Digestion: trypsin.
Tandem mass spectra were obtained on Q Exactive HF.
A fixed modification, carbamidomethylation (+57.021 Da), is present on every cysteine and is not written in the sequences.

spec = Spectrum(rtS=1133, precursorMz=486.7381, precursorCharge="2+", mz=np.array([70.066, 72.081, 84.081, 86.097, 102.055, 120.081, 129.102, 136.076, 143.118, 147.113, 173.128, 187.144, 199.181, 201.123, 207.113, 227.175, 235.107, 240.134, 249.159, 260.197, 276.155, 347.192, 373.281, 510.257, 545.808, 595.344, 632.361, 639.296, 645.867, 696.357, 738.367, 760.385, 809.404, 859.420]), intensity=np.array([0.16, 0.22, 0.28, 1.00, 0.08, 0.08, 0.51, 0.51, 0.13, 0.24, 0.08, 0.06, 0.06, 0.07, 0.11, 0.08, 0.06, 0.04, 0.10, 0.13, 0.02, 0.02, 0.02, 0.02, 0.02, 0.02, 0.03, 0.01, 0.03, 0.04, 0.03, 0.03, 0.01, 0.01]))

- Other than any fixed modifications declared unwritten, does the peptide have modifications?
  No modifications to list.

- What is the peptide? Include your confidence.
  YAVEYAEK
Posterior probability: 0.99

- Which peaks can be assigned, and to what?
  72.081 imm V, 84.081 imm K-NH3, 102.055 imm E, 129.102 y1-H2O, 136.076 imm Y, 147.113 y1, 207.113 a2, 235.107 b2, 276.155 y2, 347.192 y3, 510.257 y4, 639.296 y5, 738.367 y6, 809.404 y7

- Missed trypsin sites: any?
  No site was missed.

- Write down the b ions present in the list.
  b2.